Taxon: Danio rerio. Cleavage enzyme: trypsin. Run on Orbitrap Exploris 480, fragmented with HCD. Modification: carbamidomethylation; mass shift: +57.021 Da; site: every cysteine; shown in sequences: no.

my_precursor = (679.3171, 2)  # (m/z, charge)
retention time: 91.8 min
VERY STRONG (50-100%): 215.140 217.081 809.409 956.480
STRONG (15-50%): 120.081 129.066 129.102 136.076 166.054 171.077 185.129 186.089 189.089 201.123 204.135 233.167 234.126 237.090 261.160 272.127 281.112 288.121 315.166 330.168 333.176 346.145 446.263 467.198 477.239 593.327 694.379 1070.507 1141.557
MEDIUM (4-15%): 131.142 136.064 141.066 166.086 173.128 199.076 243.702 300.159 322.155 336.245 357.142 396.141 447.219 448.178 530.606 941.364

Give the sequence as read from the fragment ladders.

The precursor at m/z 679.3171 with charge 2+ has a neutral mass of 1356.620 Da.

Start at 19.018 (water plus a proton) and follow the y series from the C-terminus:
y2 204.135: +185.117 = a gap, perhaps G + K
y3 333.176: +129.041 = E
y4 446.263: +113.087 = L/I
y5 593.327: +147.064 = F
y6 694.379: +101.052 = T
y7 809.409: +115.030 = D
y8 956.480: +147.071 = F
y9 1070.507: +114.027 = N
y10 1141.557: +71.050 = A
The last y ion falls 216.07 short of MH+, which corresponds to a gap, perhaps D + T, or E + S

The b-ion series, read from the N-terminus, with a start of 1.007 (one proton):
b2 217.081: +216.074 = a gap, perhaps D + T, or E + S
b3 288.121: +71.040 = A

Result: {216.074}ANFDTFLE{185.117}, incomplete where a mass is shown. I and L are not distinguished.

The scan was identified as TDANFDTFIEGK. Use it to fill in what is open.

Gap 216.074 -> TD (216.075)
Gap 185.117 -> GK (185.116)
Calculated mass 1356.620 Da; observed 1356.620 Da.

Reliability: 99%
Annotated peaks:
120.081 → imm(F)
129.102 → y1-H2O
186.089 → AN internal
189.089 → a2
204.135 → y2
217.081 → b2
233.167 → FI-CO internal
261.160 → FI internal
288.121 → b3
300.159 → IEG internal
315.166 → y3-H2O
333.176 → y3
446.263 → y4
477.239 → DTFI internal
593.327 → y5
694.379 → y6
809.409 → y7
956.480 → y8
1070.507 → y9
1141.557 → y10